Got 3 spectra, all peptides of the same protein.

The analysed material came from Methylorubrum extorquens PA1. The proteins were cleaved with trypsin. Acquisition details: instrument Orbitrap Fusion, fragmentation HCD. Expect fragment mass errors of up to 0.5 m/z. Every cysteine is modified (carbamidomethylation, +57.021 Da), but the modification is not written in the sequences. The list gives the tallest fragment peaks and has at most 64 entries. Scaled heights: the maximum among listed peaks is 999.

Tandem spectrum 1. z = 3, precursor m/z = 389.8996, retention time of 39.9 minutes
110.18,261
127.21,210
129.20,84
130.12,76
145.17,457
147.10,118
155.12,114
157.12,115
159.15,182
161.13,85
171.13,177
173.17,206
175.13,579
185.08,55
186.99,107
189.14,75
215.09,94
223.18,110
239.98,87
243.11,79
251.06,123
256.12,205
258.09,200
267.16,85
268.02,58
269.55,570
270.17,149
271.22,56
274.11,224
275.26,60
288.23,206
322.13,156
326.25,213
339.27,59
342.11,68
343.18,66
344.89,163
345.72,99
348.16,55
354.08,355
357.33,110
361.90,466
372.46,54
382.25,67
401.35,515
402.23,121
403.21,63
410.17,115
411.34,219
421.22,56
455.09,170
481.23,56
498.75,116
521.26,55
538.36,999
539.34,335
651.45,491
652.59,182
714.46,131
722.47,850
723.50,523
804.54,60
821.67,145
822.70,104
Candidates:
1. ATSSVALHILR: secure, 99%
Annotation: y1 +R at 175.13 | y2 +L at 288.23 | y3 +I at 401.35 | y4 +H at 538.36 | y5 +L at 651.45 | y5^2+ at 326.25 | y6 +A at 722.47 | y6^2+ at 361.90 | y7 +V at 821.67 | y7^2+ at 411.34 | y8^2+ +S at 455.09 | b2 +AT at 173.17 | y1-18 at 157.12 | y4-17 at 521.26 | y7-17 at 804.54 | b2-18 at 155.12 | a2 at 145.17 | y2-18 or y4^2+ at 270.17 | imm H at 110.18 | y3 iso1 at 402.23 | y4 iso1 at 539.34 | y5 iso1 at 652.59 | y6 iso1 at 723.50

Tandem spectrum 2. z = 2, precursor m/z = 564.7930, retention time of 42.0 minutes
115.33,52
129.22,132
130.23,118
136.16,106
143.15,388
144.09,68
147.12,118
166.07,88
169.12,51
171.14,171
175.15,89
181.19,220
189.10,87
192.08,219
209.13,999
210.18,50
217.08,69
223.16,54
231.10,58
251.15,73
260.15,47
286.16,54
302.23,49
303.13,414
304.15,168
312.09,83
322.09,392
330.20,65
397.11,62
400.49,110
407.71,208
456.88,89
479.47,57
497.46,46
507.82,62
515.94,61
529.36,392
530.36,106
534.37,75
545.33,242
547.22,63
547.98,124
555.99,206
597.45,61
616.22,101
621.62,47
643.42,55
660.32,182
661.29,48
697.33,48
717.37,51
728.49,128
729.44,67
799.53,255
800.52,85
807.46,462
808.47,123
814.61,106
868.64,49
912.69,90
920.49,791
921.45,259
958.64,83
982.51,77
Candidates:
1. AHLFDLEQR: secure, 99%
Annotation: y1 +R at 175.15 | y2 +Q at 303.13 | y4 +LE at 545.33 | y5 +D at 660.32 | y6 +F at 807.46 | y7 +L at 920.49 | y8^2+ +H at 529.36 | b2 +AH at 209.13 | b3 +L at 322.09 | b6 +FDL at 697.33 | y2-17 at 286.16 | b2-17 at 192.08 | a2 at 181.19 | parent-18^2+ at 555.99 | y5 iso1 at 661.29 | y6 iso1 at 808.47 | y7 iso1 at 921.45

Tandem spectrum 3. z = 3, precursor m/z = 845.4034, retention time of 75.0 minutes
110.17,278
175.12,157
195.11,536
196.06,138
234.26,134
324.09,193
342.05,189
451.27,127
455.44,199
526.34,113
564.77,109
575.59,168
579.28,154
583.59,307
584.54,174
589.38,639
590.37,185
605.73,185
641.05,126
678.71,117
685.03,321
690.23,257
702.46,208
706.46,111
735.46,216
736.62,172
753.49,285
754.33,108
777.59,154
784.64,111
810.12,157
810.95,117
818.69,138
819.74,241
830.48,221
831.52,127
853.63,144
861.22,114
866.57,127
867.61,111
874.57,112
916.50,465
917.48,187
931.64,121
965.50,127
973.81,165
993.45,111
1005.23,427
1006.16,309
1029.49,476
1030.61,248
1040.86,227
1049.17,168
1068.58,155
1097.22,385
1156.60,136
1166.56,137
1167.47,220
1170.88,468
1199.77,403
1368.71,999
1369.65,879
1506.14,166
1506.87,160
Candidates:
1. HGFLAFNEIHPDYYQIPMADR: secure, 99%
Annotation: y1 +R at 175.12 | y5 at 589.38 | y6 +I at 702.46 | y7 +Q at 830.48 | y8 +Y at 993.45 | y9 +Y at 1156.60 | y11 +PD at 1368.71 | y11^2+ at 685.03 | y12^2+ +H at 753.49 | y13^2+ +I at 810.12 | y14^2+ +E at 874.57 | y15^2+ +N at 931.64 | y16^2+ +F at 1005.23 | y17^2+ +A at 1040.86 | y18^2+ +L at 1097.22 | y19^2+ +F at 1170.88 | b2 +HG at 195.11 | b4 +FL at 455.44 | b5 +A at 526.34 | b8 +FNE at 916.50 | b9 +I at 1029.49 | b10 +H at 1166.56 | b12^2+ +PD at 690.23 | b16^2+ at 973.81 | y14^3+ or b10^2+ at 583.59 | imm H at 110.17 | y5 iso1 at 590.37 | y7 iso1 at 831.52 | b8 iso1 at 917.48 | b9 iso1 at 1030.61 | y11 iso1 at 1369.65

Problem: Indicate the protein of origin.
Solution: Ribonuclease E (rne, A0AAX3WBP7).

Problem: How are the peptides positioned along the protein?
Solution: HGFLAFNEIHPDYYQIPMADR (67-87), ATSSVALHILR (683-693), AHLFDLEQR (725-733).

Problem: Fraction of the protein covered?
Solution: 4% (41 of 1049 residues).